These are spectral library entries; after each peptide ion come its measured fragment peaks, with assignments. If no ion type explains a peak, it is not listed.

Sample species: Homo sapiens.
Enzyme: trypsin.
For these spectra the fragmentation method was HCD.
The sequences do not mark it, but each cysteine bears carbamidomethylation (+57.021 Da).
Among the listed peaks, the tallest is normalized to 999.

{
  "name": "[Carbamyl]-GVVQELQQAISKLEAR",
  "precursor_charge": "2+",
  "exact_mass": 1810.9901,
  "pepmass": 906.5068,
  "peaks": [[172.108, 188, "a_2"], [175.119, 270, "y_1"], [200.103, 999, "b_2"], [215.139, 66, "int EL-CO"], [228.135, 402, "int VQ"], [240.098, 53, "int QE-H2O"], [242.150, 79, "int LQ"], [243.135, 59, "int EL"], [246.156, 349, "y_2"], [258.109, 434, "int QE"], [271.177, 175, "a_3"], [299.172, 932, "b_3"], [353.182, 75, "int QEL-H2O"], [357.177, 354, "int VQE"], [371.193, 164, "int QEL"], [375.199, 187, "y_3"], [427.230, 242, "b_4"], [488.283, 224, "y_4"], [499.252, 52, "int QELQ"], [539.246, 82, "b_5-NH3"], [556.273, 528, "b_5"], [616.379, 131, "y_5"], [669.358, 98, "b_6"], [703.410, 535, "y_6"], [748.415, 52, "y_13-H2O 2+"], [748.911, 98, "y_13-NH3 2+"], [757.421, 58, "y_13 2+"], [757.921, 63, "y_13 2+ isotope"], [806.956, 79, "y_14 2+"], [816.495, 365, "y_7"], [887.532, 558, "y_8"], [996.513, 56, "b_9"], [998.566, 100, "y_9-NH3"], [1015.591, 615, "y_9"], [1126.626, 174, "y_10-NH3"], [1143.650, 677, "y_10"], [1239.712, 55, "y_11-NH3"], [1256.734, 470, "y_11"], [1368.755, 99, "y_12-NH3"], [1385.777, 427, "y_12"], [1496.813, 148, "y_13-NH3"], [1513.836, 374, "y_13"]]
}
Probability: 99%

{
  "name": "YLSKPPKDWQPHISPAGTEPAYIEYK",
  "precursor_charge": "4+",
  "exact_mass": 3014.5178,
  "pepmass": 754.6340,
  "peaks": [[102.055, 245, "imm. E"], [129.102, 264, "y_1-H2O"], [136.075, 371, "imm. Y"], [141.102, 114, "int PA-CO"], [147.112, 58, "y_1"], [169.096, 150, "int PA"], [216.133, 295, "int SK"], [243.132, 65, "int IE"], [249.159, 316, "a_2"], [277.154, 118, "b_2"], [310.175, 184, "y_2"], [332.158, 99, "int PAY"], [364.185, 83, "b_3"], [421.208, 57, "y_3-H2O"], [439.217, 110, "y_3"], [442.230, 527, "y_7 2+"], [492.285, 48, "b_4"], [552.302, 125, "y_4"], [559.960, 47, "b_14 3+"], [560.295, 55, "b_14 3+ isotope"], [574.285, 116, "int PAYIE"], [592.309, 66, "b_15 3+"], [715.362, 223, "y_5"], [737.345, 54, "int PAYIEY"], [739.376, 106, "b_12 2+"], [752.368, 67, "int PPKDWQ"], [786.402, 184, "y_6"], [795.924, 80, "b_13 2+"], [830.933, 57, "b_14-NH3 2+"], [839.436, 171, "b_14 2+"], [839.937, 202, "b_14 2+ isotope"], [883.451, 999, "y_7"], [923.483, 59, "b_16 2+"], [923.980, 92, "b_16 2+ isotope"], [951.992, 115, "b_17 2+"], [952.495, 173, "b_17 2+ isotope"], [993.507, 195, "b_18-H2O 2+"], [994.013, 278, "b_18-NH3 2+"], [1012.486, 53, "y_8"], [1067.040, 145, "b_19 2+"], [1243.646, 48, "b_10"]]
}
Probability: 99%